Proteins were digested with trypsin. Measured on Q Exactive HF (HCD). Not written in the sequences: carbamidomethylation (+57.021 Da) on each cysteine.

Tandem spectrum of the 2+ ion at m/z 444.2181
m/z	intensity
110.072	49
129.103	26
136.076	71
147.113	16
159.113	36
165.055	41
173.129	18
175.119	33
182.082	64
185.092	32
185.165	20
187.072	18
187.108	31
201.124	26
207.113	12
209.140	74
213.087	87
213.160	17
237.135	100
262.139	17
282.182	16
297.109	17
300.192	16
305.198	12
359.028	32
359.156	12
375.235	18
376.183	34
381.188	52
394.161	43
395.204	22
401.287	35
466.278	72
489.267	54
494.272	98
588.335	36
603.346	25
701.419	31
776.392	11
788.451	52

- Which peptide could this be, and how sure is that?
  1. HVSGIPDY (confidence 99%)

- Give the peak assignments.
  [(237.135, "b2"), (494.272, "b5"), (209.140, "a2"), (466.278, "a5"), (136.076, "immonium Y"), (182.082, "y1"), (381.188, "b4"), (110.072, "immonium H"), (394.161, "y3"), (297.109, "y2")]

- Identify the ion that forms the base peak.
  m/z 237.135 is labelled b2, which refers to the first 2 residues (HV), charge 1+.

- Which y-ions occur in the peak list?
  y1, y2 and y3.

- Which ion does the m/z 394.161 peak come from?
  The peak at m/z 394.161 comes from y3, that is, the last 3 residues (PDY), charge 1+.

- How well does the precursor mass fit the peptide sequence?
  Calculation gives m/z 444.2165, hence an error of +3.6 ppm.